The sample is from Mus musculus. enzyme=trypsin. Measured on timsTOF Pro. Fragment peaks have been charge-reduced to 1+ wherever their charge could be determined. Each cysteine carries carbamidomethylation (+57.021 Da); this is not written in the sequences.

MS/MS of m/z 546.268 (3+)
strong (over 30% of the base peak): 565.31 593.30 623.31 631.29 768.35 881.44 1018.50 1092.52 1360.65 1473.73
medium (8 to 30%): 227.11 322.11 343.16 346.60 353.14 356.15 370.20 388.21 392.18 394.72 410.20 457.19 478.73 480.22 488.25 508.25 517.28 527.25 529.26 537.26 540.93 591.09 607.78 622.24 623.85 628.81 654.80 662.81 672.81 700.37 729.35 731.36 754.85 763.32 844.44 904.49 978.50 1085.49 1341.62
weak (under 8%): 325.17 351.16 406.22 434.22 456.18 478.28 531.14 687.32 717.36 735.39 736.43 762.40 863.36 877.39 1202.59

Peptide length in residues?
A total of 13 residues.

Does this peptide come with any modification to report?
Negative.

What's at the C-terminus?
Lysine, written K.

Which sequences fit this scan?
YLDNIHLHPEEEK 0.99

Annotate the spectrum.
631.29 [y5], 768.35 [y6], 881.44 [y7], 1018.50 [y8], 623.31 [y10(2+)], 1360.65 [y11], 1473.73 [y12], 392.18 [b3], 672.81 [b11-NH3(2+)], 343.16 [LDN internal], 356.15 [PEE internal], 388.21 [HLH internal], 480.22 [DNIH internal]

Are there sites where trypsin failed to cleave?
No, none.